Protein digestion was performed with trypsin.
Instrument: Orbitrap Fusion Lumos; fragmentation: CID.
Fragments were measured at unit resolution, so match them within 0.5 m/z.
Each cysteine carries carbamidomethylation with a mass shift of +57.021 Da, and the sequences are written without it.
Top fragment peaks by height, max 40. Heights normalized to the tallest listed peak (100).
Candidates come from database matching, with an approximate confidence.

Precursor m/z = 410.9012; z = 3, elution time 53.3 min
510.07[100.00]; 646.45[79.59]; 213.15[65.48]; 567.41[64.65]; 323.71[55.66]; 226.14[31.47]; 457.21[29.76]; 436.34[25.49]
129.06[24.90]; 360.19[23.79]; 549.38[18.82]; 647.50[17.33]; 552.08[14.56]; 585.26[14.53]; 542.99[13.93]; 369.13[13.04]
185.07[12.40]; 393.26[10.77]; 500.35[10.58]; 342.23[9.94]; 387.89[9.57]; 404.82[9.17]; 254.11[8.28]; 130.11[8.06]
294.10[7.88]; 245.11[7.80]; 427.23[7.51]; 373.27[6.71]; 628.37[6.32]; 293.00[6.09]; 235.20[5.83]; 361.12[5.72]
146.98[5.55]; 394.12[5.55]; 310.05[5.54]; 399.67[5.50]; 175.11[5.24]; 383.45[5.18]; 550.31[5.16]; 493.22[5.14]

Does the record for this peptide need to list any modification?
No, none.

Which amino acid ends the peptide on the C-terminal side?
Lysine, written K.

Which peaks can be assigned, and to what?
y1-H2O at 129.06 | y1 at 146.98 | a2 at 185.07 | b2 at 213.15 | y2 at 294.10 | y6++ at 323.71 | b3 at 360.19 | b3 isotope at 361.12 | y7++ at 387.89 | y3 at 393.26 | y8++ at 436.34 | b4 at 457.21 | y9++ at 510.07 | b10++ at 542.99 | y5 at 549.38 | y5 isotope at 550.31 | y10++ at 567.41 | b5 at 585.26 | y6 at 646.45 | y6 isotope at 647.50

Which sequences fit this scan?
PDFPKPGVVFK
Match probability: 99%
Also possible: none

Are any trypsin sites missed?
No missed cleavages.

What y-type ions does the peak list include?
y1, y2, y3, y5, y6, y7, y8, y9 and y10.

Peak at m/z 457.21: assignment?
The peak at m/z 457.21 comes from b4, that is, the first 4 residues (PDFP), charge 1+.

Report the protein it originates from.
Adenine phosphoribosyltransferase (apt, U1GMX8), residues 16 to 26.